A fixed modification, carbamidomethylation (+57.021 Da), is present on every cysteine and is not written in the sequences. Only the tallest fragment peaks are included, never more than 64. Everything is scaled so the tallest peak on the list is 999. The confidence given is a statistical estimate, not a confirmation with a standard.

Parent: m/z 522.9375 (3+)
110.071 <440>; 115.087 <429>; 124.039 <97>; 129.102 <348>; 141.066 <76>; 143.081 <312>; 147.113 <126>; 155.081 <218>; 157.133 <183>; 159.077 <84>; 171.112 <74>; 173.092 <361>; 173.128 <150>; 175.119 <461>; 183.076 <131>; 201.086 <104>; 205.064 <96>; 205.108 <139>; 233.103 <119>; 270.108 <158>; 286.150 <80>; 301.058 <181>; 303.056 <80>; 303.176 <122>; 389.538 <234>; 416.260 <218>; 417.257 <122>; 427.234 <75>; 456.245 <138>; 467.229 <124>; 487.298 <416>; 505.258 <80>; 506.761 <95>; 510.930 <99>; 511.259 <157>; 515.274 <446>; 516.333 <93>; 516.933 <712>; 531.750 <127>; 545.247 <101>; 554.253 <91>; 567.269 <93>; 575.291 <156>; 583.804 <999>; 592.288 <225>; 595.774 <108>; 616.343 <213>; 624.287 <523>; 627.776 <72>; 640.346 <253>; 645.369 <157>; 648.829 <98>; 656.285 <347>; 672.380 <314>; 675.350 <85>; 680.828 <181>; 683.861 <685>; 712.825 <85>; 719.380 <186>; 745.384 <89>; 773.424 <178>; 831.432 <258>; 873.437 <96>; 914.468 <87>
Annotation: 175.119 -> y1 | 303.176 -> y2 | 416.260 -> y3 | 487.298 -> y4 | 616.343 -> y5 | 745.384 -> y6 | 873.437 -> y7 | 515.274 -> y8²⁺ | 583.804 -> y9²⁺ | 640.346 -> y10²⁺ | 427.234 -> y10³⁺ | 683.861 -> y11²⁺ | 456.245 -> y11³⁺ | 719.380 -> y12²⁺ | 201.086 -> b2 | 286.150 -> y2-NH3 | 506.761 -> y8-NH3²⁺ | 575.291 -> y9-NH3²⁺ | 675.350 -> y11-NH3²⁺ | 183.076 -> b2-H2O | 270.108 -> b3-H2O | 467.229 -> b8-H2O²⁺ | 531.750 -> b9-H2O²⁺ | 567.269 -> b10-H2O²⁺ | 173.092 -> a2 | 516.933 -> prec-H2O³⁺ | 141.066 -> int(AS-H2O) | 159.077 -> int(AS) | 110.071 -> imm H
Interpretation: EASLHRQEEAIQR (prob. 99%)
Formula: C64H107N23O23; Calculated mass: 1565.7910 Da; Error: -0.2 ppm; Bond coverage: 12 of 12; Neutral mass: 1565.791 Da; Order taken from the database: none

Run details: The sample comes from Moorella thermoacetica ATCC 39073. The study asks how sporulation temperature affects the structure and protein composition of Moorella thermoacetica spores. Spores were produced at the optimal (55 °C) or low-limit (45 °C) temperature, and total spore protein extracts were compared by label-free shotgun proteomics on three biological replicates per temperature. The sample: strain: ATCC 39073; material: spores; treatment: sporulation at 55 °C; medium: meat liver agar; extract: total spore protein extract. Protein cleavage by trypsin. Note that the data were acquired on Exactive Plus with HCD fragmentation.